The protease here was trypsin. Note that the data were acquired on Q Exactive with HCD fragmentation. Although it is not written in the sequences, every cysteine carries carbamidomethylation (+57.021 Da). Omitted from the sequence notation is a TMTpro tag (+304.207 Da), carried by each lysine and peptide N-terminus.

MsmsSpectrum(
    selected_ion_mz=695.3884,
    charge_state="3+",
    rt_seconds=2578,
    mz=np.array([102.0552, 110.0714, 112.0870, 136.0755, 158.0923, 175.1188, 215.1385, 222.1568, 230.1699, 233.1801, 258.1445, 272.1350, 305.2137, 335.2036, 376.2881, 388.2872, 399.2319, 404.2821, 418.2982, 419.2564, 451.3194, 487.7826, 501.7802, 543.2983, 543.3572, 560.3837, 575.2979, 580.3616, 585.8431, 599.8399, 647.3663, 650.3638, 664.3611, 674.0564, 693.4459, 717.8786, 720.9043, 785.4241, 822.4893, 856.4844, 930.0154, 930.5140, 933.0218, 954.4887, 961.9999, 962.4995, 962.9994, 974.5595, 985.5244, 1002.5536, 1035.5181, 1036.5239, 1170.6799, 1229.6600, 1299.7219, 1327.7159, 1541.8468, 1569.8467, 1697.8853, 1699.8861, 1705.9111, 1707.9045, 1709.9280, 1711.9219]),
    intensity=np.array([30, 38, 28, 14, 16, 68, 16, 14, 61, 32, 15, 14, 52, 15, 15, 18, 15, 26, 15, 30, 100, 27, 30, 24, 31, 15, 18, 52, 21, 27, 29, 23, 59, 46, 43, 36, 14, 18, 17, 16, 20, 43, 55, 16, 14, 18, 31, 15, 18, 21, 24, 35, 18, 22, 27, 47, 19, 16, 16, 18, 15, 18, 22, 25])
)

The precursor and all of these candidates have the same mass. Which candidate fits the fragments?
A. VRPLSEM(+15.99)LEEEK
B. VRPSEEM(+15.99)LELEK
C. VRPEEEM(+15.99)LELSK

The answer is B. The b and y ion matches total 4 for A, 9 for B and 3 for C.

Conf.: 99%
What each peak is: {"y1+": 451.3194, "y2+": 580.3616, "y3+": 693.4459, "y4+": 822.4893, "b1+": 404.2821, "b2+": 560.3837, "b6+": 1002.5536, "b6++": 501.7802, "b7++": 575.2979, "b2-NH3+": 543.3572, "b5-NH3+": 856.4844, "b6-NH3+": 985.5244, "b9-CH4SO+": 1327.7159, "b11-CH4SO+": 1569.8467, "a1+": 376.2881, "a6+": 974.5595, "prec-CH4SO+++": 674.0564, "imm E": 102.0552, "imm R-NH3": 112.0870, "intact tag": 305.2137}